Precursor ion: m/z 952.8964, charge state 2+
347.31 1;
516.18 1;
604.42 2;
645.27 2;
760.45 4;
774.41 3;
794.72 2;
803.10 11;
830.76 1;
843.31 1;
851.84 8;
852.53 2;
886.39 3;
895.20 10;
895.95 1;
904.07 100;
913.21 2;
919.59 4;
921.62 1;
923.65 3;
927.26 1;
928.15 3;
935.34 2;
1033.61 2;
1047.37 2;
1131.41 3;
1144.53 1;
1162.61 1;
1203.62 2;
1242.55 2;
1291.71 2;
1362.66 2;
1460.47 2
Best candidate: SDNKAEEFGS(+79.97)GVQEAEK
Match confidence: 0.99
Elemental formula: C75H118N21O35P
Calculated mass: 1903.7837 Da
Precursor error: -2.9 ppm
What each peak is: prec-H3PO4++ at 904.07, y15-H3PO4++ at 803.10, y15++ at 851.84, y7+ at 760.45, y9-H3PO4+ at 886.39, b7+ at 774.41, y10+ at 1131.41, y11-H2O+ at 1242.55, y10-H3PO4+ at 1033.61, y14++ at 794.72, y5+ at 604.42, b10-H3PO4+ at 1047.37, b12-H3PO4+ at 1203.62, y13-H3PO4+ at 1362.66, y12-H3PO4+ at 1291.71, y11-H3PO4+ at 1162.61

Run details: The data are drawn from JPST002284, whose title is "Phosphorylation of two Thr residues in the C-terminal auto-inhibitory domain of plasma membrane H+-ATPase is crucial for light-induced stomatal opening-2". Material from Arabidopsis thaliana was analysed. Cleavage enzyme: trypsin. The instrument was LTQ Orbitrap. Expect fragment mass errors of up to 0.5 m/z.